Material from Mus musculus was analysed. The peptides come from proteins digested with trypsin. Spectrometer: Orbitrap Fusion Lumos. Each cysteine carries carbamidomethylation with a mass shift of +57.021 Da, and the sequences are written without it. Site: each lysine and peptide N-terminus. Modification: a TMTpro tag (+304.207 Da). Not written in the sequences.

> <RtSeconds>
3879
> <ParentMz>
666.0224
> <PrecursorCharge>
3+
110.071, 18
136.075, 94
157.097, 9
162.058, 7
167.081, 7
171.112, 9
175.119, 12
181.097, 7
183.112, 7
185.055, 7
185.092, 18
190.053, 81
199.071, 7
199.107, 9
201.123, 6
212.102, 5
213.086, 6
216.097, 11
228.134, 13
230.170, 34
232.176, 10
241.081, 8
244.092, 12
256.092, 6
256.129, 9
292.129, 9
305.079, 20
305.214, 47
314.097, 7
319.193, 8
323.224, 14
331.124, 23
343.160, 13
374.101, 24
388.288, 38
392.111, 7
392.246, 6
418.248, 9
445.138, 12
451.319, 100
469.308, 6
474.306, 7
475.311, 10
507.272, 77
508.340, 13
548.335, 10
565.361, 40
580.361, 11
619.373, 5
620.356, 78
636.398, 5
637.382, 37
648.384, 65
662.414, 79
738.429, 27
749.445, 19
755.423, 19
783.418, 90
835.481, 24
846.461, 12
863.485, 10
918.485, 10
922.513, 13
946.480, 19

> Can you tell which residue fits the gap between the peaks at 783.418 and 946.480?
The separation is 163.062, consistent with tyrosine (Y) at residue mass 163.063.

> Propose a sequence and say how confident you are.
{"SDIYYQSPTGEK": "99%"}

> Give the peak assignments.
[(451.319, "y1"), (580.361, "y2"), (637.382, "y3"), (319.193, "y3++"), (738.429, "y4"), (835.481, "y5"), (418.248, "y5++"), (922.513, "y6"), (392.246, "b1"), (507.272, "b2"), (620.356, "b3"), (783.418, "b4"), (946.480, "b5"), (619.373, "y3-H2O"), (755.423, "a4"), (918.485, "a5"), (157.097, "internal-SP-CO"), (167.081, "internal-SP-H2O"), (171.112, "internal-PT-CO"), (181.097, "internal-PT-H2O"), (185.092, "internal-SP"), (199.107, "internal-PT"), (216.097, "internal-QS"), (256.129, "internal-PTG"), (292.129, "internal-YQ"), (343.160, "internal-SPTG"), (136.075, "imm(Y)"), (305.214, "whole tag")]

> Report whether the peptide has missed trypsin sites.
There are none.

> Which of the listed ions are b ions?
b1, b2, b3, b4 and b5.

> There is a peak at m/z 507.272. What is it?
The identity of the m/z 507.272 peak is b2: the first 2 residues (SD), charge 1+.

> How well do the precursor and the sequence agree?
Against the calculated m/z of 666.0221, the error is +0.4 ppm.